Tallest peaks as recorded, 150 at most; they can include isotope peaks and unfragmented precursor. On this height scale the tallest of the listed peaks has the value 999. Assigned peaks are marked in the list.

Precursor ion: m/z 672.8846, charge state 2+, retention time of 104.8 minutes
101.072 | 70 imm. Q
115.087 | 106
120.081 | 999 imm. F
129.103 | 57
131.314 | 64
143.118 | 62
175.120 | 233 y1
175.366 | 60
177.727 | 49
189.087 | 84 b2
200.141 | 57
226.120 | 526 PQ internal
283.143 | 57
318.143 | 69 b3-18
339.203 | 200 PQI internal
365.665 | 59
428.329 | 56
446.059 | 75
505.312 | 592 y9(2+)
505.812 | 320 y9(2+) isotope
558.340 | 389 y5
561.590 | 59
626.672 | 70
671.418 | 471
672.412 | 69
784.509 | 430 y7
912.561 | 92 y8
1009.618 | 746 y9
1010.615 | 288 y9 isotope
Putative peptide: TSFPQILGQVVR (90%)
Modifications: none
Chemical formula: C61H101N17O17
Calculated mass: 1343.7561 Da
Precursor error: -1.1 ppm
Cleavages seen: 6 of 11
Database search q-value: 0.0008
Protein's organism: Mus musculus
Neutral mass: 1343.755 Da

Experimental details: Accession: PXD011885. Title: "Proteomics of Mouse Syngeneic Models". Biological source: Mus musculus. enzyme=trypsin. The spectra come from Q Exactive, and fragmentation was by HCD.